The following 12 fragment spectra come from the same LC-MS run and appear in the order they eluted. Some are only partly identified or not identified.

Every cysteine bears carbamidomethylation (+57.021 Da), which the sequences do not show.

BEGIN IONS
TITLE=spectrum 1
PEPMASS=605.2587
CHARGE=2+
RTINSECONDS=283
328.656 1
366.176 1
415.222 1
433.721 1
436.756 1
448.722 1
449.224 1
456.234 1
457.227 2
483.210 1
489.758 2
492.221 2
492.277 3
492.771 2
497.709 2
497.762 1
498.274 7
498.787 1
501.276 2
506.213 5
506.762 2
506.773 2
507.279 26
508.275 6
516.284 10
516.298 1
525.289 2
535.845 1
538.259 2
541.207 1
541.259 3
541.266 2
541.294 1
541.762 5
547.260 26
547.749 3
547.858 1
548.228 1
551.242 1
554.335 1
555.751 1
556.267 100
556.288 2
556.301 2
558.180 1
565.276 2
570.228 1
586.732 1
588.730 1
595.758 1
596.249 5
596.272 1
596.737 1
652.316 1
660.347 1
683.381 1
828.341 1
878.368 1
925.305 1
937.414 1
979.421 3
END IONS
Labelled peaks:
| m/z | ion |
|---|---|
| 925.31 | y(7) |
| 541.21 | y(8)^2 |
| 565.28 | b(4) |
| 652.32 | b(5) |
| 492.22 | y(8)-98^2 |
| 554.34 | b(5)-98 |
| 683.38 | b(6)-98 |
| 937.41 | b(8)-98 |
| 556.27 | precursor-98^2 |
| 596.25 | precursor-18^2 |
| 596.74 | precursor-17^2 |
Shortlist:
1. KRS(+79.97)ISES(+79.97)SR: very weak
2. KRS(+79.97)ISESS(+79.97)R: very weak
3. KRSIS(+79.97)ES(+79.97)SR: very weak
4. KRSIS(+79.97)ESS(+79.97)R: very weak
The site of the modification is ambiguous.

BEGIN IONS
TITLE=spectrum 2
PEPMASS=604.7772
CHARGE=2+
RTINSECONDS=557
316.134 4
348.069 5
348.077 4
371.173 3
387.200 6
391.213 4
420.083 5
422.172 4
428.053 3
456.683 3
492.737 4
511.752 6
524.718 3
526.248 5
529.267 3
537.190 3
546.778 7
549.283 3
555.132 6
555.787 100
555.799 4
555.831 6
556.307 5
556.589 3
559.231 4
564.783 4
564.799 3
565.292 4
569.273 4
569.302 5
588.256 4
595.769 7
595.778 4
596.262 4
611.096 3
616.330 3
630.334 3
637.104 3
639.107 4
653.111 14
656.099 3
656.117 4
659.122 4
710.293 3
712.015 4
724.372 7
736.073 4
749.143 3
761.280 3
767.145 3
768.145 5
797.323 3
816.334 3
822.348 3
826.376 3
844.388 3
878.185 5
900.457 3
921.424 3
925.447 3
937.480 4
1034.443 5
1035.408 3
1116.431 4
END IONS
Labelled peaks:
| m/z | ion |
|---|---|
| 387.20 | y(3) |
| 710.29 | y(5) |
| 797.32 | y(6) |
| 822.35 | b(8) |
| 1034.44 | b(10) |
| 724.37 | b(8)-98 |
| 555.79 | precursor-98^2 |
| 595.77 | precursor-18^2 |
| 596.26 | precursor-17^2 |
Shortlist:
1. APVSGSRS(+79.97)PDR: moderate
2. APVSGS(+79.97)RSPDR: very weak
The site of the modification is ambiguous.

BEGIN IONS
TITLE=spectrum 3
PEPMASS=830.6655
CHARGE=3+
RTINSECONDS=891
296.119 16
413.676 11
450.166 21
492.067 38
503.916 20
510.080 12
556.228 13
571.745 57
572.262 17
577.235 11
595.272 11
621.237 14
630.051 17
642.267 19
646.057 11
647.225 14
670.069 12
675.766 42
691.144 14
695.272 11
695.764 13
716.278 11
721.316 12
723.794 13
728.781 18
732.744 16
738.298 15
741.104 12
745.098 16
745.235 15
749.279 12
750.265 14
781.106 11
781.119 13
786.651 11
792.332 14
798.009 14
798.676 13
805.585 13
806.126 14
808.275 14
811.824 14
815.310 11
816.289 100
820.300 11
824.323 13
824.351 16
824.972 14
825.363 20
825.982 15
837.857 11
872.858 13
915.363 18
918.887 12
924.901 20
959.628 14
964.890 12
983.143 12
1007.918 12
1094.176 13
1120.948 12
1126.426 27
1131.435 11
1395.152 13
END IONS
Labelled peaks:
| m/z | ion |
|---|---|
| 816.29 | y(7) |
| 915.36 | y(8) |
| 1126.43 | y(21)^2 |
| 642.27 | b(6) |
| 413.68 | b(8)^2 |
| 837.86 | b(16)^2 |
| 721.32 | b(7)-18 |
| 556.23 | b(11)-18^2 |
| 728.78 | b(14)-18^2 |
| 798.01 | precursor-98^3 |
| 824.97 | precursor-17^3 |
Shortlist:
1. THCAATPSSSEDTETVSNS(+79.97)SEGR: very weak
2. THCAATPSSSEDTETVSNSS(+79.97)EGR: very weak
3. THCAATPSSSEDTETVS(+79.97)NSSEGR: very weak
The site of the modification is ambiguous.

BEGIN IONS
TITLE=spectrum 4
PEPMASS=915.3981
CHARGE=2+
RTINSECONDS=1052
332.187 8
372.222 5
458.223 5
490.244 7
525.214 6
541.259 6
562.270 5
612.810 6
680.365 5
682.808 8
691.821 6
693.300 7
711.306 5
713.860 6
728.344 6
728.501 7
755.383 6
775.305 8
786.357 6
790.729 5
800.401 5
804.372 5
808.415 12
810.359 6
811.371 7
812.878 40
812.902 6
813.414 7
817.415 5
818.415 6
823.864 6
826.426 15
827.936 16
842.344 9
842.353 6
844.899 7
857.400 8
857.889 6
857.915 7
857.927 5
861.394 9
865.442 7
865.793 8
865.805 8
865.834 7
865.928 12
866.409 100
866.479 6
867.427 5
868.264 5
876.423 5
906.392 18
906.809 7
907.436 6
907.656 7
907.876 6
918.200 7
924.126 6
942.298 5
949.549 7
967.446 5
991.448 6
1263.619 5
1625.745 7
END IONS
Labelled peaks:
| m/z | ion |
|---|---|
| 372.22 | y(4) |
| 711.31 | y(7) |
| 682.81 | y(13)^2 |
| 861.39 | b(8) |
| 842.34 | b(16)^2 |
| 693.30 | y(7)-18 |
| 866.41 | precursor-98^2 |
| 906.39 | precursor-18^2 |
Shortlist:
1. LNAS(+79.97)PAAREEATS(+79.97)PGAK: moderate
2. LNAS(+79.97)PAAREEAT(+79.97)SPGAK: very weak
The site of the modification is ambiguous.

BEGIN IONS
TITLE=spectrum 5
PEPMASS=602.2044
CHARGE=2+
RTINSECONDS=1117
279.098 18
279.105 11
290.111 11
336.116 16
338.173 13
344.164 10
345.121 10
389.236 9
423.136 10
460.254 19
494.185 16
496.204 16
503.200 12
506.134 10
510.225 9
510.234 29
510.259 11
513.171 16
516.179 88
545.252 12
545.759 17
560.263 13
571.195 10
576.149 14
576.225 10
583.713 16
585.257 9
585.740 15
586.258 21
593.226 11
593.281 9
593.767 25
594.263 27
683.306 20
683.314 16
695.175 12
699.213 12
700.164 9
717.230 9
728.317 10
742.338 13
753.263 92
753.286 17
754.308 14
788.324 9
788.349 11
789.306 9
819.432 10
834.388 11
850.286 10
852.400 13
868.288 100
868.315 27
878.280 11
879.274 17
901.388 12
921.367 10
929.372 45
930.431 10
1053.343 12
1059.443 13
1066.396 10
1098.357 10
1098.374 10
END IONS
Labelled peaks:
| m/z | ion |
|---|---|
| 510.23 | y(4) |
| 753.26 | y(5) |
| 868.29 | y(6) |
| 516.18 | y(7)^2 |
| 336.12 | b(3) |
| 850.29 | y(6)-18 |
Shortlist:
1. DGYDY(+79.97)DGYR: strong
Mass error: +2.1 ppm
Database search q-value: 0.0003

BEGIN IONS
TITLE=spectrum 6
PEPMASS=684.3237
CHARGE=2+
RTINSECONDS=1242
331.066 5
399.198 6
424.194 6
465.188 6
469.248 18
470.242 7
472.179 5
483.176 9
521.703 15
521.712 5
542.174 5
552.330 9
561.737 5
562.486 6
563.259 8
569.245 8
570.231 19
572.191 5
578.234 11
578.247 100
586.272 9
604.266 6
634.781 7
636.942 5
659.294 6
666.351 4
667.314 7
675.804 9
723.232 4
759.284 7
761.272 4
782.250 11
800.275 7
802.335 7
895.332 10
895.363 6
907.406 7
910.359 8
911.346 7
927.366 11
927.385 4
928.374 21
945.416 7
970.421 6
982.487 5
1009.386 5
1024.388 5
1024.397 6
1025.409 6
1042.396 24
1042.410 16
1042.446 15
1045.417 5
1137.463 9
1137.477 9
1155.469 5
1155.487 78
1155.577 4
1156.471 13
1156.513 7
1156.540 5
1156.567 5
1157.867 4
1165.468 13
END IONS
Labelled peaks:
| m/z | ion |
|---|---|
| 469.25 | y(4) |
| 927.37 | y(7) |
| 1042.40 | y(8) |
| 521.70 | y(8)^2 |
| 1155.49 | y(9) |
| 578.25 | y(9)^2 |
| 634.78 | y(10)^2 |
| 970.42 | b(8) |
| 667.31 | y(6)-17 |
| 910.36 | y(7)-17 |
| 1024.39 | y(8)-18 |
| 1137.48 | y(9)-18 |
| 569.25 | y(9)-18^2 |
| 675.80 | precursor-17^2 |
| 424.19 | int NTAH |
Shortlist:
1. VILDY(+79.97)NTAHNK: very strong
Mass error: +3.4 ppm
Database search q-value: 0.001

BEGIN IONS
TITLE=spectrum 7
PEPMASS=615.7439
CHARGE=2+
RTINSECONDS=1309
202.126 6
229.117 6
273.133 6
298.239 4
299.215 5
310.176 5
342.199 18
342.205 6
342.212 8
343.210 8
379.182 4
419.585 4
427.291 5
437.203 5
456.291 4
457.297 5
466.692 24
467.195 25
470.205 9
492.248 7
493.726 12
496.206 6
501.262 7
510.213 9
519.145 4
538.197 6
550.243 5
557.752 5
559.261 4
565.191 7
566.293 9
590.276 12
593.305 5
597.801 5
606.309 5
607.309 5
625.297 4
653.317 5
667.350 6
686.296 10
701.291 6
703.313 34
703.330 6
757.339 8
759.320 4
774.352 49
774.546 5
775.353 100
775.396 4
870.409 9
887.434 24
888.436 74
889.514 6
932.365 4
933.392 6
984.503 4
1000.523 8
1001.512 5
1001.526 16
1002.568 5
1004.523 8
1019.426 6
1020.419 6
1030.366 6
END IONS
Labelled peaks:
| m/z | ion |
|---|---|
| 310.18 | y(2) |
| 470.21 | y(3) |
| 1030.37 | y(7) |
| 932.37 | y(7)-98 |
| 466.69 | y(7)-98^2 |
| 1019.43 | y(8)-98 |
| 510.21 | y(8)-98^2 |
| 467.20 | y(7)-98^2 iso1 |
Shortlist:
1. LSS(+79.97)YTECYK: weak
2. LSSYT(+79.97)ECYK: very weak
The site of the modification is ambiguous.
Probably mixed in: VEIIANDQGNR/2 at m/z 614.82, with b(2) 229.12, b(3) 342.21, y(6) 703.31, y(7) 774.35, y(8) 887.43, y(9) 1000.52

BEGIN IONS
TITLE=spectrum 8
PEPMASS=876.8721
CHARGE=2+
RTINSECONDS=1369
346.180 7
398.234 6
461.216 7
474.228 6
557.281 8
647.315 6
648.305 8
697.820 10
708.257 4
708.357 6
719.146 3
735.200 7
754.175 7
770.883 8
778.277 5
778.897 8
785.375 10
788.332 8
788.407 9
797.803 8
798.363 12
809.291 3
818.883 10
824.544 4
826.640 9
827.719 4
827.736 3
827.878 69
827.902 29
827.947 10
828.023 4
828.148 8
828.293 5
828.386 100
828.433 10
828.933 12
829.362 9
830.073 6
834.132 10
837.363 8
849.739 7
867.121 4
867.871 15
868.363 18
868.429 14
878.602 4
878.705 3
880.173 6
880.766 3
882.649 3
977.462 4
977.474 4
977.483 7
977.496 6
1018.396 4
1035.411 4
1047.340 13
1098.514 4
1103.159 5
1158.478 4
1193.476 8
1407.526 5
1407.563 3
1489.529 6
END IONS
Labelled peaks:
| m/z | ion |
|---|---|
| 346.18 | y(3) |
| 461.22 | y(4) |
| 647.32 | y(6) |
| 977.46 | y(10) |
| 1035.41 | b(9) |
| 1193.48 | b(11) |
| 1407.56 | b(13) |
| 827.88 | precursor-98^2 |
| 867.87 | precursor-18^2 |
| 868.36 | precursor-17^2 |
Shortlist:
1. S(+79.97)RTAS(+79.97)LTSAASVDGNR: weak
2. S(+79.97)RT(+79.97)ASLTSAASVDGNR: very weak
3. SRT(+79.97)AS(+79.97)LTSAASVDGNR: very weak
4. S(+79.97)RTASLTS(+79.97)AASVDGNR: very weak
The site of the modification is ambiguous.

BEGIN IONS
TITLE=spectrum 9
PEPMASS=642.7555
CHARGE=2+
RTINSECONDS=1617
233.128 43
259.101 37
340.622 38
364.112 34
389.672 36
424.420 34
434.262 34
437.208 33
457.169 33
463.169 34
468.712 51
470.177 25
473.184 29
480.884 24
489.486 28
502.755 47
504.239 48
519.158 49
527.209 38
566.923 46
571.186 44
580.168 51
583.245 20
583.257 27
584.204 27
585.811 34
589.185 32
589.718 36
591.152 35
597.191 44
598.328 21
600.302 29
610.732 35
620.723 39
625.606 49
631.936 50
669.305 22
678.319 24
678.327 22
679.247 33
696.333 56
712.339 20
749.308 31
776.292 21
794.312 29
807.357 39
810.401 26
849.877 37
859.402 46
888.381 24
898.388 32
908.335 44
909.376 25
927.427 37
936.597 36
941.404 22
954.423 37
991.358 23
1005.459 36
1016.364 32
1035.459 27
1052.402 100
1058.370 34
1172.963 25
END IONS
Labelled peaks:
| m/z | ion |
|---|---|
| 859.40 | y(8) |
| 580.17 | b(7) |
| 794.31 | b(9) |
| 1052.40 | b(11) |
| 473.18 | y(4)-18 |
| 583.25 | b(8)-98 |
| 696.33 | b(9)-98 |
| 776.29 | b(9)-18 |
| 954.42 | b(11)-98 |
Shortlist:
1. GGS(+79.97)GSGPTIEEVD: weak
2. GGSGS(+79.97)GPTIEEVD: very weak
3. GGSGSGPT(+79.97)IEEVD: very weak
The site of the modification is ambiguous.

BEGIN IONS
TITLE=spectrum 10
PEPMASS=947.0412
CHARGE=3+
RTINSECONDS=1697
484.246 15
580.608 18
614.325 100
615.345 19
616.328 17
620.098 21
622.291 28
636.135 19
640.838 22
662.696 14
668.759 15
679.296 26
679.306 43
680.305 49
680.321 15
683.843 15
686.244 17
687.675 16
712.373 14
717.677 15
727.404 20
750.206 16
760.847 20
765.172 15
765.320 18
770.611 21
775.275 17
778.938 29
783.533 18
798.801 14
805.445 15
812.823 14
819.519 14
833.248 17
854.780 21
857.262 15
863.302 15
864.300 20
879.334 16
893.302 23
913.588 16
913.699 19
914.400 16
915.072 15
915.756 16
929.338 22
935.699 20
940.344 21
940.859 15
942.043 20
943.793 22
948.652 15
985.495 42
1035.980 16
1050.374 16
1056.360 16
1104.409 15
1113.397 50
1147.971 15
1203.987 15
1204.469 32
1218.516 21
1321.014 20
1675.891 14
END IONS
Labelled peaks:
| m/z | ion |
|---|---|
| 614.33 | y(5) |
| 727.40 | y(6) |
| 985.50 | y(8) |
| 622.29 | y(10)^2 |
| 863.30 | b(14)^2 |
| 1113.40 | b(18)^2 |
| 484.25 | y(8)-18^2 |
| 854.78 | b(14)-17^2 |
| 1104.41 | b(18)-18^2 |
| 914.40 | precursor-98^3 |
Shortlist:
1. S(+79.97)QTTTERDS(+79.97)DTDVEEEELPVENR: very weak
2. S(+79.97)QTTTERDSDT(+79.97)DVEEEELPVENR: very weak
3. S(+79.97)QTT(+79.97)TERDSDTDVEEEELPVENR: very weak
4. S(+79.97)QTTT(+79.97)ERDSDTDVEEEELPVENR: very weak
The site of the modification is ambiguous.

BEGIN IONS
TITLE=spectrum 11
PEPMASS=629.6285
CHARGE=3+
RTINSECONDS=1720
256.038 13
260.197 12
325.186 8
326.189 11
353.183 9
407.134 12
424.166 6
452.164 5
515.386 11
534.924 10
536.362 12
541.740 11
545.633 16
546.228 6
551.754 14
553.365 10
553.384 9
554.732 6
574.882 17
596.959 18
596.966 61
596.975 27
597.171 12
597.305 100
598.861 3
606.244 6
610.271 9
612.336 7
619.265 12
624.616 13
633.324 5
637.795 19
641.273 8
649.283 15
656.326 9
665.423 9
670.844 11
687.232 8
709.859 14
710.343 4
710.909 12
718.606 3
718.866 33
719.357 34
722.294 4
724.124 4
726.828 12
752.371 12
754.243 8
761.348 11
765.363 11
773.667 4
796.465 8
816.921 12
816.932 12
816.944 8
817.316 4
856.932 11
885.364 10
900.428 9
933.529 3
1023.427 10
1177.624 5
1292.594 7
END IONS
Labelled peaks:
| m/z | ion |
|---|---|
| 260.20 | y(2) |
| 553.37 | y(5) |
| 796.47 | y(7) |
| 933.53 | y(8) |
| 718.87 | y(12)^2 |
| 816.92 | y(14)^2 |
| 900.43 | y(15)^2 |
| 709.86 | y(12)-18^2 |
| 710.34 | y(12)-17^2 |
| 353.18 | b(4)-98 |
| 554.73 | b(10)-98^2 |
| 765.36 | b(14)-98^2 |
| 596.97 | precursor-98^3 |
| 641.27 | int PYQDH |
| 597.31 | precursor-98^3 iso1 |
Shortlist:
1. SS(+79.97)PVPYQDHDQPPVLK: strong
2. S(+79.97)SPVPYQDHDQPPVLK: very weak
The site of the modification is ambiguous.
Mass error: +1.3 ppm
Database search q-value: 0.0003

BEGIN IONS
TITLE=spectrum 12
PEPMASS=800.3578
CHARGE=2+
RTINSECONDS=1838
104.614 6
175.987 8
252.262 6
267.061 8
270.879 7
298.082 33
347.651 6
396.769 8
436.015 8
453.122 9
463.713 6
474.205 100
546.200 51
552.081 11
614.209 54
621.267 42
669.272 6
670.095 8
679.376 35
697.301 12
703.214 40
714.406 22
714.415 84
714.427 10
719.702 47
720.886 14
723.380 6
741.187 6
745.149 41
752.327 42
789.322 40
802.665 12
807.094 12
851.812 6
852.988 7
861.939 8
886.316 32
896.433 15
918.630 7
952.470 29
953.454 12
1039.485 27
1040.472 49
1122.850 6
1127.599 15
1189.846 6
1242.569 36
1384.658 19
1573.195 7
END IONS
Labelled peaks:
| m/z | ion |
|---|---|
| 714.42 | y(6) |
| 1039.49 | y(9) |
| 474.21 | b(4) |
| 886.32 | b(8) |
Shortlist:
1. VMENSS(+79.97)GTPDILTR: weak
2. VMENSSGT(+79.97)PDILTR: very weak
The site of the modification is ambiguous.

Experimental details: Sample origin: Homo sapiens. Sample conditions: strain: HEK293T; material: cell lysate; extract: TiO2 phosphopeptide enrichment. The protease used was trypsin.